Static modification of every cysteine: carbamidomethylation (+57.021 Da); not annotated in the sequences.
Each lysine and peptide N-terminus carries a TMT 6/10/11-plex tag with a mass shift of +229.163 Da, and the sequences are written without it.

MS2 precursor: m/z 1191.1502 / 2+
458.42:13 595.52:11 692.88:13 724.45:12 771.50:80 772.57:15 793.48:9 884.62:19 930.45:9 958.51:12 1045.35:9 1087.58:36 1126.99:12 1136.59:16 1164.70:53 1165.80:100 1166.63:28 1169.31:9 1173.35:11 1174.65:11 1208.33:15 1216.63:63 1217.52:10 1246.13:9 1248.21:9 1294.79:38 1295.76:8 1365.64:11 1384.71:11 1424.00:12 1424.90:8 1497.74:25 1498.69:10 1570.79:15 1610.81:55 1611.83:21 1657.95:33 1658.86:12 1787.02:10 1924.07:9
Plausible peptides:
1. VEHESFEEPALIPVTLSVR, confident, 99%
Modified residues: only the fixed ones
Chemical formula: C105[13C]4H174N25[15N]O33
Calculated monoisotopic mass: 2380.2841 Da
Intensity explained: 81%
Cleavages seen: 10 of 18
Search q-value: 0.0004
Order not fixed by the main ion series: V1-E2, P9-A10, P13-R19
Assignments: {"b(2)": 458.42, "b(3)": 595.52, "b(10)++": 692.88, "b(4)": 724.45, "y(7)": 771.50, "y(7) M+1": 772.57, "b(5)-H2O": 793.48, "y(8)": 884.62, "a(6)": 930.45, "b(6)": 958.51, "b(7)": 1087.58, "y(11)": 1165.80, "y(11) M+1": 1166.63, "b(8)": 1216.63, "b(8) M+1": 1217.52, "y(12)": 1294.79, "y(12) M+1": 1295.76, "b(10)": 1384.71, "y(13)": 1424.00, "y(13) M+1": 1424.90, "b(11)": 1497.74, "b(11) M+1": 1498.69, "y(14)": 1570.79, "b(12)": 1610.81, "b(12) M+1": 1611.83, "y(15)": 1657.95, "y(15) M+1": 1658.86, "y(16)": 1787.02, "y(17)": 1924.07}

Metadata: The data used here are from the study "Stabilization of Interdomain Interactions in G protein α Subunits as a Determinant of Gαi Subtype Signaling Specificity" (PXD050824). Sample organism: Homo sapiens. The peptides come from proteins digested with trypsin. The instrument in this experiment was Orbitrap Fusion; ions were fragmented by CID. Low-resolution MS/MS; allow 0.5 m/z on fragment masses.